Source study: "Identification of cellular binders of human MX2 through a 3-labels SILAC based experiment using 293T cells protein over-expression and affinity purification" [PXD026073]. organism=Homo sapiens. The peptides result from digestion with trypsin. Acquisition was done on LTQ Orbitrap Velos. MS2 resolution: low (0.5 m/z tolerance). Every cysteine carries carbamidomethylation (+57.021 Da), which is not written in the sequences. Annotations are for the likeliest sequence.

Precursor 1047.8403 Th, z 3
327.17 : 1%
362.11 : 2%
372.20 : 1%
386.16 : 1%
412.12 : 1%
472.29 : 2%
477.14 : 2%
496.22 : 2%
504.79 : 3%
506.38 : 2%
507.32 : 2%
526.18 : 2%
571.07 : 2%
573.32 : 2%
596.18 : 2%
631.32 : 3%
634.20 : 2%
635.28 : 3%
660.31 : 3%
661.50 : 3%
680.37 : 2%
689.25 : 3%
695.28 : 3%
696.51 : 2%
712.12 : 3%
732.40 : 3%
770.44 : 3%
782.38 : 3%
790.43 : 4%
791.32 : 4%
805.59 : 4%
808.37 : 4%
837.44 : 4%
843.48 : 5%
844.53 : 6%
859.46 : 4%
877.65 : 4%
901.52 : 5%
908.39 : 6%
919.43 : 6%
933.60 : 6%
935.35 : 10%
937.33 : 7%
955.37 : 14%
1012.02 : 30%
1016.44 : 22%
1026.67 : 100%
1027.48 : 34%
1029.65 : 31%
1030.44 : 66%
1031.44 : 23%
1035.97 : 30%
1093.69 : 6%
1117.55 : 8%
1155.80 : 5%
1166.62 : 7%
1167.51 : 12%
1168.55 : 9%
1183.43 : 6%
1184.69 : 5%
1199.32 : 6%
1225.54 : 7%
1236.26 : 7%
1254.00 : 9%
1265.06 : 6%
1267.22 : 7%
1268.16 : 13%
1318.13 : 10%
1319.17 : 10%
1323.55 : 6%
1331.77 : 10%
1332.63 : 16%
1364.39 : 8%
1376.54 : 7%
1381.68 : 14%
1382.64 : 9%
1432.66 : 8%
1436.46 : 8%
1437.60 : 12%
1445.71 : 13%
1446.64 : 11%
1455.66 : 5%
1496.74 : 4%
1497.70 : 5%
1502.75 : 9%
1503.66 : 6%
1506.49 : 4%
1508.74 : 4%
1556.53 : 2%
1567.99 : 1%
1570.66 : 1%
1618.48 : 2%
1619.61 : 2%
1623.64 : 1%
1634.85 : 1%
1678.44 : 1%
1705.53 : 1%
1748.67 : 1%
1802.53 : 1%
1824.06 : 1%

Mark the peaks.
b3-H2O: 362.11
y4: 506.38
y5: 635.28
b6: 695.28
b7-H2O: 790.43
b7-NH3: 791.32
b7: 808.37
y13++: 844.53
y7: 908.39
b8: 955.37
b19++: 1117.55
y9-NH3: 1166.62
y19++: 1167.51
b21++: 1254.00
y22++: 1332.63
y23++: 1381.68
y24++: 1445.71
y25++: 1502.75

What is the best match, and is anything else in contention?
HNQVESIFLSAIDM[Oxidation]YGHQFCIENLQK[Label:2H(4)]
Posterior probability: 98%

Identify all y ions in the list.
y4, y5, y7, y13, y19, y22, y23, y24 and y25.